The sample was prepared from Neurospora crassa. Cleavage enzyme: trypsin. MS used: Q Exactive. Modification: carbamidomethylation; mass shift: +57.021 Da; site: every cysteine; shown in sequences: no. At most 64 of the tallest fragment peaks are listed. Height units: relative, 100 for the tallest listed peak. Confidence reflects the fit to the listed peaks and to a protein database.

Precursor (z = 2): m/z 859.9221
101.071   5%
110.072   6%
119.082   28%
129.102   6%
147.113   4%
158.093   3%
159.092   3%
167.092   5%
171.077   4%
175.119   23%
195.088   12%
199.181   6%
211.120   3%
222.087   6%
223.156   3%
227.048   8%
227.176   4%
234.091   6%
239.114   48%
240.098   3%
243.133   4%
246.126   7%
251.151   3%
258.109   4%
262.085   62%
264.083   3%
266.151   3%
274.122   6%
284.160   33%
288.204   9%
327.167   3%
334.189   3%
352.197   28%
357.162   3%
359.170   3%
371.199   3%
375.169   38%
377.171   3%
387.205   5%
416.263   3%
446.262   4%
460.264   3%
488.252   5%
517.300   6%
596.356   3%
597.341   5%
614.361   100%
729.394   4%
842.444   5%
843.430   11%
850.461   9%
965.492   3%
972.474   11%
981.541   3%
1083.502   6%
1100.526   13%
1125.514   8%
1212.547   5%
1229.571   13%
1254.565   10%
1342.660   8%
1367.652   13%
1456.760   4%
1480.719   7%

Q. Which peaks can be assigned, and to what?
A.
ion	m/z
y1 +R	175.119
y2 +I	288.204
y8	850.461
y9 +D	965.492
y10 +C	1125.514
y11 +E	1254.565
y12 +L	1367.652
y13 +I	1480.719
b2 +TH	239.114
b3 +I	352.197
y1-NH3	158.093
b3-H2O	334.189
a2	211.120
Imm-H	110.072

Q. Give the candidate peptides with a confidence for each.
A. {"THILECDTSSLSSIR": "99%"}

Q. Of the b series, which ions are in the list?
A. b2 and b3.

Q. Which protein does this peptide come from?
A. Short chain dehydrogenase/reductase SDR (NCU05164, Q7S8G9), residues 51 to 65.

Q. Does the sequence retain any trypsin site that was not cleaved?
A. Count: 0.

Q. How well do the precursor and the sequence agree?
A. The error is -0.5 ppm relative to the theoretical m/z of 859.9225.